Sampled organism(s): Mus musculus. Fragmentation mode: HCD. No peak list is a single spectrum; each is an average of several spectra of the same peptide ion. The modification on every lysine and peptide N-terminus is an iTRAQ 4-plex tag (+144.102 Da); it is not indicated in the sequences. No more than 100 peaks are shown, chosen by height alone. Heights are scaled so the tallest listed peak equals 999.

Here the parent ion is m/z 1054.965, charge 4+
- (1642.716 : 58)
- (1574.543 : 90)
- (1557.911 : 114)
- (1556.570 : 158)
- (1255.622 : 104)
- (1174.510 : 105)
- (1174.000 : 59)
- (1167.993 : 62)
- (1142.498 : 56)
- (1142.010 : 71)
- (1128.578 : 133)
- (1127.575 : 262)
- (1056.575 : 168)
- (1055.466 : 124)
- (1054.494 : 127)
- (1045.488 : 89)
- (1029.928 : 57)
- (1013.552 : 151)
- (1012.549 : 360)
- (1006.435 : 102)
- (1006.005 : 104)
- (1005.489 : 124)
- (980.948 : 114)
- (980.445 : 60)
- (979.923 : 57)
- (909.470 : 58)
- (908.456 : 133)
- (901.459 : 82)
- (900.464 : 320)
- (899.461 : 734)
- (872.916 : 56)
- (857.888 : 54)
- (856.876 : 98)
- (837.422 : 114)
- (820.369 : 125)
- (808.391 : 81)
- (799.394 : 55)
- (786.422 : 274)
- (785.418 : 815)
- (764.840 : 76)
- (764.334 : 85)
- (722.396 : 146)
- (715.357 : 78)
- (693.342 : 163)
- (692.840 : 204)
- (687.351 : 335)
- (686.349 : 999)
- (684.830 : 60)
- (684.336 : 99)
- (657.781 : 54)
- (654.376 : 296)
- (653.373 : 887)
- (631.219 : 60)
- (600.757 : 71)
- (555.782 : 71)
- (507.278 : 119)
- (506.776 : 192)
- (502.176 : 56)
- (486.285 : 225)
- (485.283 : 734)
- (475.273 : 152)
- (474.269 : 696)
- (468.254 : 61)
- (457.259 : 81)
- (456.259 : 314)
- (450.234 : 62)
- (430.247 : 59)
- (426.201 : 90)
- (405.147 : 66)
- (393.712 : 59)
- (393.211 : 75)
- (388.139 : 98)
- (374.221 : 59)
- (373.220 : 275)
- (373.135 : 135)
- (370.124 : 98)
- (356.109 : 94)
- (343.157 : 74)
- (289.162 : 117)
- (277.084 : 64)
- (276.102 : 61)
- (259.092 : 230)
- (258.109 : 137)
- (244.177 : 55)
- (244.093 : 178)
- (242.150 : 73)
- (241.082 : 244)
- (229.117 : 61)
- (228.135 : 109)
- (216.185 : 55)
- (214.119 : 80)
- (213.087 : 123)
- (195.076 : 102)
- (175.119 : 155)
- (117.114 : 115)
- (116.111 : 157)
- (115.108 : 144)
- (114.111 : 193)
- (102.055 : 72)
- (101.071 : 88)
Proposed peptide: VETPDVNLDQEEEIQM[Oxidation]ETDEGQGGVNGHADS[Phospho]PAPVNR (very high, 99%)
Modified residues: oxidation on M16 and phosphorylation on S31
Theoretical neutral mass: 4215.8298 Da
Backbone bonds with an ion: 19 of 36
Protein's organism: Mus musculus
Order taken from the database: P4-D5, E11-E20, G21-Q22, G23-V25, G27-H28, A29-D30, P32-A33, P34-V35
Interpreted peaks:
immonium Q: 101.071
immonium E: 102.055
tag reporter: 114.111
tag reporter: 115.108
tag reporter: 116.111
tag reporter: 117.114
y1: 175.119
internal-PD: 213.087
internal-VN: 214.119
a1: 216.185
internal-NL: 228.135
internal-LD: 229.117
internal-EE-H2O: 241.082
internal-IQ: 242.150
internal-DQ: 244.093
b1: 244.177
internal-QE: 258.109
internal-EE: 259.092
internal-QM[Oxidation]: 276.102
internal-M[Oxidation]E: 277.084
y2: 289.162
internal-NLD: 343.157
internal-EEE-H2O: 370.124
internal-DQE: 373.135
b2: 373.220
b2 iso1: 374.221
internal-EEE: 388.139
internal-QM[Oxidation]E: 405.147
internal-PDVN: 426.201
b3-H2O: 456.259
b3-H2O iso1: 457.259
y4-NH3: 468.254
b3: 474.269
b3 iso1: 475.273
y4: 485.283
y4 iso1: 486.285
internal-DQEE: 502.176
y11++: 600.757
y6: 653.373
y6 iso1: 654.376
y12++: 657.781
b5: 686.349
b5 iso1: 687.351
y15-H3PO4++: 715.357
y7-H3PO4: 722.396
y15++: 764.334
y15++ iso1: 764.840
b6: 785.418
b6 iso1: 786.422
y7: 820.369
y8-H3PO4: 837.422
y17++: 856.876
b7: 899.461
b7 iso1: 900.464
b7 iso2: 901.459
y9-H3PO4: 908.456
y9-H3PO4 iso1: 909.470
y20-H3PO4++: 980.445
y20-H3PO4++ iso1: 980.948
y9: 1006.435
b8: 1012.549
b8 iso1: 1013.552
b9: 1127.575
b9 iso1: 1128.578
b10: 1255.622